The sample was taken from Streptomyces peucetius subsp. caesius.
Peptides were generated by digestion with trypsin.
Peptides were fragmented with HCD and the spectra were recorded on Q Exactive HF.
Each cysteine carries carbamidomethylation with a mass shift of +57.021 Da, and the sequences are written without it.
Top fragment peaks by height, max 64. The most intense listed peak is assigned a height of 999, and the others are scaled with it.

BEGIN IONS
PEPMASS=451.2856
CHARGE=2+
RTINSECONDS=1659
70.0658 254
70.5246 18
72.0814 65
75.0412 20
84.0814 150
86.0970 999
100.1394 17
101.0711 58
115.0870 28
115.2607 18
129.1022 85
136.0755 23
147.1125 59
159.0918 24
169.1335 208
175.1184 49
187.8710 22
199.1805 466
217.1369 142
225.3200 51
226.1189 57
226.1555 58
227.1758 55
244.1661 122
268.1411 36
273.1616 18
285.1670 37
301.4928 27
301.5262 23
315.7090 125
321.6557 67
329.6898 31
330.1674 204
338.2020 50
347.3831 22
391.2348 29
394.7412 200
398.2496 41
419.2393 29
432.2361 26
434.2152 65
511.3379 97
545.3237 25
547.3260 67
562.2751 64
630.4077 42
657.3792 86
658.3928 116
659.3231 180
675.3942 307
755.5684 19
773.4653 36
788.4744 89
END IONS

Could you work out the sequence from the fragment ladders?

Precursor (2+) at m/z 451.2856: neutral mass 900.557 Da.

y ladder (C-terminus first), start = water + proton (19.018):
y1 147.1125: +128.0947 = K
y2 244.1661: +97.0536 = P
y3 391.2348: +147.0687 = F
y4 547.3260: +156.0912 = R
y5 675.3942: +128.0682 = Q
y6 788.4744: +113.0802 = L/I
Going from the last y ion to the whole peptide (MH+): 113.09 = L/I

b ions, from the N-terminus, starting at a proton (1.007):
b2 227.1758: +226.1685 = possibly L/I + L/I
b4 511.3379: +284.1621 = a gap, perhaps Q + R
b5 658.3928: +147.0549 = F
From the last b ion to the whole peptide (MH+ - H2O): 225.16 = a gap, perhaps K + P

It matches LLQRFPK, which is 900.555 Da by calculation. The ladders do not distinguish L from I.

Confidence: 0.99
Ion assignments: 70.0658 = imm(P); 84.0814 = imm(K-NH3); 86.0970 = imm(L/I); 101.0711 = imm(Q); 129.1022 = y1-H2O+; 147.1125 = y1+; 199.1805 = a2+; 226.1555 = y2-H2O+; 227.1758 = b2+; 244.1661 = y2+; 285.1670 = internal QR; 329.6898 = y5-NH3++; 338.2020 = y5++; 391.2348 = y3+; 394.7412 = y6++; 398.2496 = internal LQR; 432.2361 = internal QRF; 511.3379 = b4+; 545.3237 = internal LQRF; 547.3260 = y4+; 630.4077 = a5+; 658.3928 = b5+; 675.3942 = y5+; 788.4744 = y6+